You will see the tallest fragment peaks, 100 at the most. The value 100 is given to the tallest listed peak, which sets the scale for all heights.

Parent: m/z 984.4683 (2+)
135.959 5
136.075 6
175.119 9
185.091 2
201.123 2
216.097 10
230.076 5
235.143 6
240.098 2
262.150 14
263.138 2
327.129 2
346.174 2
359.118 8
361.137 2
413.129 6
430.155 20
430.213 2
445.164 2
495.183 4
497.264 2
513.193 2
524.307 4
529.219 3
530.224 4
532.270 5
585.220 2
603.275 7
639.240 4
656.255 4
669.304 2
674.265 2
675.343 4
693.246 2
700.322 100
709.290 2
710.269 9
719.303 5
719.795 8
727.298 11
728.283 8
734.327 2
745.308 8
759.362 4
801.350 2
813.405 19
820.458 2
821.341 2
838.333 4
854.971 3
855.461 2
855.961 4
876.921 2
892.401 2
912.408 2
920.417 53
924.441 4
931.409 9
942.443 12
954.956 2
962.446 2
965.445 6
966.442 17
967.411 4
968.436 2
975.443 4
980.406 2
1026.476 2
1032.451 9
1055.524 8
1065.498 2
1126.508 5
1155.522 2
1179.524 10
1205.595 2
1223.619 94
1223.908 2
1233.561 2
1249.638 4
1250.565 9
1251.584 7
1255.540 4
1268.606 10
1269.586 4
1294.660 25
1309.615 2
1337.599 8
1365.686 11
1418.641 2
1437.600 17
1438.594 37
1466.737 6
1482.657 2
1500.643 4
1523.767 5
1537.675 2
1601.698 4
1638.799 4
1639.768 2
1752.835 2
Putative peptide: SQNN[+0.9840]GTAAPALELPPEDSR
Estimated confidence: secure
Mods: deamidation on N4
Elemental formula: C81H130N24O33
Calculated mass: 1966.9232 Da
Error: -0.6 ppm
Intensity explained: 50%
Backbone bonds with an ion: 13 of 18
Neutral mass: 1966.922 Da
Order not shown by the fragments: S1-Q2, T6-A7, P9-A10, P15-D17
Fragment assignments:
175.119  y1
262.150  y2
603.275  y5
700.322  y6
813.405  y7
942.443  y8
1055.524  y9
1223.619  y11
1294.660  y12
1466.737  y14
1523.767  y15
1638.799  y16
1752.835  y17
876.921  y17++
216.097  b2
445.164  b4
674.265  b7
745.308  b8
1026.476  b11
1155.522  b12
1268.606  b13
924.441  y8-H2O
585.220  b6-H2O
656.255  b7-H2O
727.298  b8-H2O
728.283  b8-NH3
1251.584  b13-NH3
230.076  NN[+0.9840] internal
524.307  PALEL internal

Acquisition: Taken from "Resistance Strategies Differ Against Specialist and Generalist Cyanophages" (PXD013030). Conditions of this sample: organism: Synechococcus; treatment: cyanophage infection. The digest was prepared with trypsin. The peptide ions were fragmented by HCD; the mass spectrometer was Q Exactive.